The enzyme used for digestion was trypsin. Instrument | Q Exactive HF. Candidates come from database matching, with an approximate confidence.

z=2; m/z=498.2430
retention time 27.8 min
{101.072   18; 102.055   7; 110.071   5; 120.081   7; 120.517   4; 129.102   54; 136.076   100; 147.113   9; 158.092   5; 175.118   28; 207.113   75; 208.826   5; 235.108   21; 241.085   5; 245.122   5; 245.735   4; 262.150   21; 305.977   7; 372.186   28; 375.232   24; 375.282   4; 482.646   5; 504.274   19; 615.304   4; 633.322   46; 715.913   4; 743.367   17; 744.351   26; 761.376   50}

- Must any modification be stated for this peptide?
  No modifications to list.

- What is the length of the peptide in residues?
  Number of residues: 8.

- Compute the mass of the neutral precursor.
  The calculation (m/z − 1.00728) × 2 returns 994.471 Da.

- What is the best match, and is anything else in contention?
  AYQEELSR (prob. 99%)

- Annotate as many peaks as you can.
  175.118 y1; 262.150 y2; 375.232 y3; 504.274 y4; 633.322 y5; 761.376 y6; 235.108 b2; 158.092 y1-NH3; 245.122 y2-NH3; 615.304 y5-H2O; 743.367 y6-H2O; 744.351 y6-NH3; 372.186 y6-H2O²⁺; 207.113 a2; 101.072 imm. Q; 102.055 imm. E; 136.076 imm. Y

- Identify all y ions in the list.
  y1, y2, y3, y4, y5 and y6.

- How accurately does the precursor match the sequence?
  The calculated m/z is 498.2433, so the error is -0.5 ppm.